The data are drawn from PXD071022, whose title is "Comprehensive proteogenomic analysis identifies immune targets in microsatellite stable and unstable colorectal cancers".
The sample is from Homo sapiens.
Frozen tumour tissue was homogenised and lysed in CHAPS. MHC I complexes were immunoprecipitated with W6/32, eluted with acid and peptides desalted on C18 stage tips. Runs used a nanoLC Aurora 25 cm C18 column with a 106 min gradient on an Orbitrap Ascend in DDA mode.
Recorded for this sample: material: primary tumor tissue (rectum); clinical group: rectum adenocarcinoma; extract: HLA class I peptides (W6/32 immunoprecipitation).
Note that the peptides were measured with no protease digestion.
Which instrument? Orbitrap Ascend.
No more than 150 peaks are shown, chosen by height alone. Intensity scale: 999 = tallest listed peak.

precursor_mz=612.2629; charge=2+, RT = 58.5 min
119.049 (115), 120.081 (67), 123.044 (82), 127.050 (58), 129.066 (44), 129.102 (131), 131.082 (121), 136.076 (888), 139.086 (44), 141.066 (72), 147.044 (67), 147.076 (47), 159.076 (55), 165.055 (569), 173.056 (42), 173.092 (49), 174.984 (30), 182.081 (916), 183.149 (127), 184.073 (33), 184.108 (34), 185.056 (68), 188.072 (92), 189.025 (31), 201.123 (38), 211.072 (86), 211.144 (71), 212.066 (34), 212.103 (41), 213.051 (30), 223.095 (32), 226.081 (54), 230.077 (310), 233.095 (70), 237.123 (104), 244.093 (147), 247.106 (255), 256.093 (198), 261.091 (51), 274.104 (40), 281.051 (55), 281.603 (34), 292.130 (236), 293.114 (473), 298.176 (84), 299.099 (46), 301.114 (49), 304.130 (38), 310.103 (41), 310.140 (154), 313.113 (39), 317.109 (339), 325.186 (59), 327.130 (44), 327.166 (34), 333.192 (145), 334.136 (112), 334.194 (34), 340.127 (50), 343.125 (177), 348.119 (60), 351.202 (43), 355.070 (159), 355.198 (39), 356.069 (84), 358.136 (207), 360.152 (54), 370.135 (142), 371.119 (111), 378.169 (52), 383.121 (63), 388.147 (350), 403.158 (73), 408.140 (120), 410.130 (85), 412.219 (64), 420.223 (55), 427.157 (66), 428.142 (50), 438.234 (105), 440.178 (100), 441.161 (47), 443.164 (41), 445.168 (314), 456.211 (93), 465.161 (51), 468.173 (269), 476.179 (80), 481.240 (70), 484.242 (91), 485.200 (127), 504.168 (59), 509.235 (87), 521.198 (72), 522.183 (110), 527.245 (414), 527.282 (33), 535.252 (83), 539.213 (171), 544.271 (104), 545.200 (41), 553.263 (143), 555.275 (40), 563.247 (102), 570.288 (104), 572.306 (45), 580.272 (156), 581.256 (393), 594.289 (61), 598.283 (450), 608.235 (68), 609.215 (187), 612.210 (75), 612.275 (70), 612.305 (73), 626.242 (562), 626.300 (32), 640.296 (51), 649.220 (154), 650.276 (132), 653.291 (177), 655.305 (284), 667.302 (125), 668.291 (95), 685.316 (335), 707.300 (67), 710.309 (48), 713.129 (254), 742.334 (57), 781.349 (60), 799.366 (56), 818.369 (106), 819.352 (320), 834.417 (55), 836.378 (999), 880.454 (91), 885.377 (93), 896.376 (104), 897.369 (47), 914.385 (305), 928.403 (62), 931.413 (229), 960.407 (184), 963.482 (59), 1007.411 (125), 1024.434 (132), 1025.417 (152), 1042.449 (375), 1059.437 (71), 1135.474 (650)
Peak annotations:
  182.081 y1 +Y
  310.140 y2 +Q
  539.213 y5 +GGD
  626.242 y6 +S
  836.378 y8 +PL
  159.076 b2 +GT
  274.104 b3 +D
  388.147 b4 +N
  485.200 b5 +P
  598.283 b6 +L
  685.316 b7 +S
  742.334 b8 +G
  799.366 b9 +G
  914.385 b10 +D
  1042.449 b11 +Q
  292.130 y2-H2O
  293.114 y2-NH3
  408.140 y3-NH3
  465.161 y4-NH3
  521.198 y5-H2O
  522.183 y5-NH3
  608.235 y6-H2O
  609.215 y6-NH3
  818.369 y8-H2O
  819.352 y8-NH3
  141.066 b2-H2O
  256.093 b3-H2O
  370.135 b4-H2O
  371.119 b4-NH3
  468.173 b5-NH3
  580.272 b6-H2O
  581.256 b6-NH3
  667.302 b7-H2O
  668.291 b7-NH3
  781.349 b9-H2O
  896.376 b10-H2O
  1024.434 b11-H2O
  1025.417 b11-NH3
  131.082 a2
  360.152 a4
  570.288 a6
  173.056 internal GD
  183.149 internal PL-CO
  184.108 internal NP-CO
  201.123 internal LS
  211.144 internal PL
  212.103 internal NP
  230.077 internal DN
  244.093 internal DQ
  298.176 internal PLS
  301.114 internal GDQ
  317.109 internal SGGD
  325.186 internal NPL
  327.130 internal DNP
  355.198 internal PLSG
  358.136 internal GGDQ
  412.219 internal NPLS
  527.245 internal PLSGGD
  136.076 imm Y
Best hit: GTDNPLSGGDQY [high, 99%]
Mods: none
Formula: C50H74N14O22
Bonds covered: 10 of 11
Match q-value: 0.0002
Species: Homo sapiens
Measured neutral mass: 1222.511 Da